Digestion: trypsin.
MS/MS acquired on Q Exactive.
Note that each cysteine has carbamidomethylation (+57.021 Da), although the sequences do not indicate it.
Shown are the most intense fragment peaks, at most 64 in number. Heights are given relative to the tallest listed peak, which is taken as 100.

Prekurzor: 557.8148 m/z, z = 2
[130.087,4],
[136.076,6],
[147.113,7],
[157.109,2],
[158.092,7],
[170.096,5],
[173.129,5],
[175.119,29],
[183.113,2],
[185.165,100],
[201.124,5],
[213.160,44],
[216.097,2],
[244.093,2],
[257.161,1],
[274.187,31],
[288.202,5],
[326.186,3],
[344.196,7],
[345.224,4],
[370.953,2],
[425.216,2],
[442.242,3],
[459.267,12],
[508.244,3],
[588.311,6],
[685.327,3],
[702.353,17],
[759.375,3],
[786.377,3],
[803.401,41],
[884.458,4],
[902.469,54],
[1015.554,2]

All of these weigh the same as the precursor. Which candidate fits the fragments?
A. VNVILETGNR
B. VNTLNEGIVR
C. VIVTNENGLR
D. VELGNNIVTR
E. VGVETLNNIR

Best fit: C

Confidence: 0.99
Fragment assignments: {"185.165": "a2+", "902.469": "y8+", "213.160": "b2+", "803.401": "y7+", "175.119": "y1+", "702.353": "y6+", "459.267": "y4+", "158.092": "y1-NH3+", "588.311": "y5+", "173.129": "int. VT-CO", "201.124": "int. VT", "288.202": "y2+", "884.458": "y8-H2O+", "345.224": "y3+", "786.377": "y7-NH3+", "442.242": "y4-NH3+", "685.327": "y6-NH3+", "183.113": "int. VT-H2O", "1015.554": "y9+", "244.093": "int. NE", "157.109": "y1-H2O+", "216.097": "int. TN"}